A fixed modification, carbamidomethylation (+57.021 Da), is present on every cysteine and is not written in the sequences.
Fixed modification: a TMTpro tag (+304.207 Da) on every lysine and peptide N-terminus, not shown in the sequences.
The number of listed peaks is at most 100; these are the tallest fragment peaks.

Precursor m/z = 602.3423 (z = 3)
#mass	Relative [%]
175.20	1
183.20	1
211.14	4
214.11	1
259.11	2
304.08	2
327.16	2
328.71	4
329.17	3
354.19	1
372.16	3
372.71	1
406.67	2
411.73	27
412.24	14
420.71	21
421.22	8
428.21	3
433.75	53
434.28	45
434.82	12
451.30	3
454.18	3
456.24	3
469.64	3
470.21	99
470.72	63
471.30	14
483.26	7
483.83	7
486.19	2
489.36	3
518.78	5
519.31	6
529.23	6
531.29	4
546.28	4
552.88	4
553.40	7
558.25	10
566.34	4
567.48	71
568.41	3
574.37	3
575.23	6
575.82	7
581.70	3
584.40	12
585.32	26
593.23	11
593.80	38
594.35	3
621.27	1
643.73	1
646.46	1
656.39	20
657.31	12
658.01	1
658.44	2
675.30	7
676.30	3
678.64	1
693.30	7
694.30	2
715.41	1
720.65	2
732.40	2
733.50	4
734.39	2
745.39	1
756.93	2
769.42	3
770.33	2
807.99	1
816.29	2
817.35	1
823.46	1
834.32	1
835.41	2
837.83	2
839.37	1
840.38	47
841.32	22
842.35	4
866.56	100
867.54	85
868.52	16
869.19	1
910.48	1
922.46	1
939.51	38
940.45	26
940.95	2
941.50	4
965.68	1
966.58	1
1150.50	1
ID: DGESFVPLPATVLR (confidence 0.98)
Theoretical neutral mass: 1804.0055 Da; Share of listed intensity explained: 42%; Bonds covered: 4 of 13; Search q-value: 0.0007; Protein: Na(+)/H(+) antiporter (KY5_3386, A0A291QAC9); Location: 465-478; Protein's organism: Streptomyces formicae
What each peak is: 656.39 [y6+] | 328.71 [y6++] | 769.42 [y7+ +L] | 866.56 [y8+ +P] | 433.75 [y8++] | 483.26 [y9++ +V] | 840.38 [b5+] | 420.71 [b5++] | 939.51 [b6+ +V] | 470.21 [b6++] | 518.78 [b7++ +P] | 675.30 [b4-H2O+] | 566.34 [b8-H2O++] | 676.30 [b4-H2O+ M+1] | 841.32 [b5+ M+1] | 940.45 [b6+ M+1]

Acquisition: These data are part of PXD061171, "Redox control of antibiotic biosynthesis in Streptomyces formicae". Organism of origin: Streptomyces formicae. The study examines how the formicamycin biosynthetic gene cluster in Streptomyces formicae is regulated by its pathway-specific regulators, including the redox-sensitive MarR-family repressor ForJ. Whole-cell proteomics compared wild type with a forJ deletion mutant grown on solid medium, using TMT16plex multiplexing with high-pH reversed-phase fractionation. Sample conditions: material: whole-cell biomass; medium: SFM agar; time: 5 days growth. The proteins were cleaved with trypsin. These are CID spectra acquired on Orbitrap Eclipse. Expect fragment mass errors of up to 0.5 m/z.